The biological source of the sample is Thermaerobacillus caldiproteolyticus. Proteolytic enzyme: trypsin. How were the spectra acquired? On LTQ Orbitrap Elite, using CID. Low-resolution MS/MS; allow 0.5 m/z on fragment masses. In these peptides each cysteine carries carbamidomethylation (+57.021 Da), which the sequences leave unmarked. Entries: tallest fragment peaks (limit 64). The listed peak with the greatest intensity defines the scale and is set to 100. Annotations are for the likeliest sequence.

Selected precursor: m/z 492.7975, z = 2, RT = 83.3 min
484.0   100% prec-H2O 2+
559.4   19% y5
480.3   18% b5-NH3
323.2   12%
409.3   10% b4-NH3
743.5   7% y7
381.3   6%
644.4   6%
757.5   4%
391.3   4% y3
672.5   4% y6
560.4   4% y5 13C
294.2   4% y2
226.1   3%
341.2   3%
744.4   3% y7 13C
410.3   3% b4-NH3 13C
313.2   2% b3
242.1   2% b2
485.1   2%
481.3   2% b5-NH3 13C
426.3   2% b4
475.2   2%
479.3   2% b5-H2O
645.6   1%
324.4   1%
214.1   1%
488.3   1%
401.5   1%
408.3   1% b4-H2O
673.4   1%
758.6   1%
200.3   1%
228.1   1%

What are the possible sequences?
{"QLAIAPPKF": "very high"}

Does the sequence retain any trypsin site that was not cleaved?
1 in total, after K8.

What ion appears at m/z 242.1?
The peak at m/z 242.1 is b2: the first 2 residues (QL), charge 1+.

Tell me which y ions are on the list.
y2, y3, y5, y6 and y7.

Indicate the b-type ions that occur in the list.
b2, b3 and b4.